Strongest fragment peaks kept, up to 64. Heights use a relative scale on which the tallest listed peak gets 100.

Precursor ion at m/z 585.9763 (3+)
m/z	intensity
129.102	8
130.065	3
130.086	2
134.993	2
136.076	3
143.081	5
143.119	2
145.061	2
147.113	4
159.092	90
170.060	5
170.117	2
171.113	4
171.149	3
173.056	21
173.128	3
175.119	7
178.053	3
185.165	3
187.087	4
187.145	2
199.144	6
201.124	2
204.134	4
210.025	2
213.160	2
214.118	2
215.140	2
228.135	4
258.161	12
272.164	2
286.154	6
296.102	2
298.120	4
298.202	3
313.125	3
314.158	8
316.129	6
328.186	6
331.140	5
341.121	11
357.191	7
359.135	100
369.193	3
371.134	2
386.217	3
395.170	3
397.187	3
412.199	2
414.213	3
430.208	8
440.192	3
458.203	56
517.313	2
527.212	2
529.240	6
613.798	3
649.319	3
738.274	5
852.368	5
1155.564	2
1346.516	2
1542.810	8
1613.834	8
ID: [Carbamyl]-VASIDREHGFVNAIGK
Certainty: 0.30
Neutral mass: 1754.907 Da
Ion assignments: 129.10 y(1)-H2O | 1542.81 y(14) | 1613.83 y(15) | 143.08 b(1) | 147.11 y(1) | 204.13 y(2) | 1155.56 b(10) | 214.12 b(2) | 130.09 y(1)-NH3

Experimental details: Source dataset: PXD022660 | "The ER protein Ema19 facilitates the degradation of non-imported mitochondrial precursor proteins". The study's record names Chlamydomonas reinhardtii and Saccharomyces cerevisiae. Recorded for this sample: material: cell lysate; medium: full medium with 2% glucose; extract: GFP-Trap co-immunoprecipitation, on-bead tryptic digest. The digesting enzyme was trypsin. Mass spectrometer used: Q Exactive HF. The software merged each recognised isotope cluster into one peak at charge 1.